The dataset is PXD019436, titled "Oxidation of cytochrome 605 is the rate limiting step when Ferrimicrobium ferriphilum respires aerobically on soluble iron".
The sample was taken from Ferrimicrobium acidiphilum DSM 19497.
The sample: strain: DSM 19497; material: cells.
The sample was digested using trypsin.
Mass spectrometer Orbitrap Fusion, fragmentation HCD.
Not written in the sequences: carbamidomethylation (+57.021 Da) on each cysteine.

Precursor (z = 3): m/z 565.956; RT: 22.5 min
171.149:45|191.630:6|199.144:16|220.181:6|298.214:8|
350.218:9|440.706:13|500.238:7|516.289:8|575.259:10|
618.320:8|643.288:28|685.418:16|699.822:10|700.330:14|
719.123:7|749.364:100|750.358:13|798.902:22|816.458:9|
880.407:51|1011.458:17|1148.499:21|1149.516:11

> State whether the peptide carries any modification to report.
None to report.

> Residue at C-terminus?
It is lysine (K).

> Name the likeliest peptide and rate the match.
VVVIHHMPGYDEATK (secure)

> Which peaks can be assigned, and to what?
a_2 (171.149), b_2 (199.144), b_3 (298.214), int. VIH (350.218), y_8++ (440.706), y_11++ (643.288), b_6 (685.418), y_12++ (699.822), y_13++ (749.364), y_14++ (798.902), b_7 (816.458), y_8 (880.407), y_9 (1011.458), y_10 (1148.499)

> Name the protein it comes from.
Carboxymethylenebutenolidase (clcD2, A0A0D8FRK6), residues 37 to 51.